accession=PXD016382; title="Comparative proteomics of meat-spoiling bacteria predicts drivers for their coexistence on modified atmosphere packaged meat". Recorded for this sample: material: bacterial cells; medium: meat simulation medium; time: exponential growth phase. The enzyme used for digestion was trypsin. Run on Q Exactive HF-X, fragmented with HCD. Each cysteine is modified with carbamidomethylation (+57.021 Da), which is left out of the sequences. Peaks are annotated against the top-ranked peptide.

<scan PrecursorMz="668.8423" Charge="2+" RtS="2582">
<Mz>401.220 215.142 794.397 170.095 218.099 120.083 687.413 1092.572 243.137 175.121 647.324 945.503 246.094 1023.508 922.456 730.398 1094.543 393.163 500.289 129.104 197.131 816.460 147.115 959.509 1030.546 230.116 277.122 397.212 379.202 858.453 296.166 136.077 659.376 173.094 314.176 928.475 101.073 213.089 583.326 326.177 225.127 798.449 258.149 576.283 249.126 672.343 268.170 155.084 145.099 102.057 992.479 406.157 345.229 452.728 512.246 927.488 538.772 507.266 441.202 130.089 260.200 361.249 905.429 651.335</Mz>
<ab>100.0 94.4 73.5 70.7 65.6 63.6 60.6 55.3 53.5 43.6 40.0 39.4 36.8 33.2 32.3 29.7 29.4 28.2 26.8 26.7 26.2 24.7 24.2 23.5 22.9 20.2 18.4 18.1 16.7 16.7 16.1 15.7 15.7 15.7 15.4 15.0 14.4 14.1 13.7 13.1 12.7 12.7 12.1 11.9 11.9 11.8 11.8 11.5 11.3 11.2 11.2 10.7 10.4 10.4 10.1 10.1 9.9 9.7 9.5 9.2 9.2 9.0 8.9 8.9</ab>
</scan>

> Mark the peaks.
175.121 is y1 | 401.220 is y3 | 500.289 is y4 | 647.324 is y5 | 794.397 is y6 | 922.456 is y7 | 1023.508 is y8 | 1094.543 is y9 | 243.137 is b2 | 314.176 is b3 | 583.326 is y5-CH4SO | 730.398 is y6-CH4SO | 858.453 is y7-CH4SO | 905.429 is y7-NH3 | 452.728 is y7-H2O++ | 959.509 is y8-CH4SO | 1030.546 is y9-CH4SO | 538.772 is y9-H2O++ | 225.127 is b2-H2O | 296.166 is b3-H2O | 397.212 is b4-H2O | 672.343 is b6-H2O | 102.057 is a1 | 215.142 is a2 | 145.099 is int AT-CO | 155.084 is int AT-H2O | 173.094 is int AT | 197.131 is int VP | 230.116 is int TQ | 326.177 is int VPE | 101.073 is immonium Q | 120.083 is immonium F

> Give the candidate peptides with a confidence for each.
ELATQFM[+15.9949]VPER, probability 99%
Likely co-fragmented peptide: NMFEEPTQTLK (2+), giving 147.115 is y1 | 246.094 is b2 | 260.200 is y2 | 361.249 is y3 | 393.163 is b3 | 687.413 is y6 | 816.460 is y7 | 945.503 is y8 | 1092.572 is y9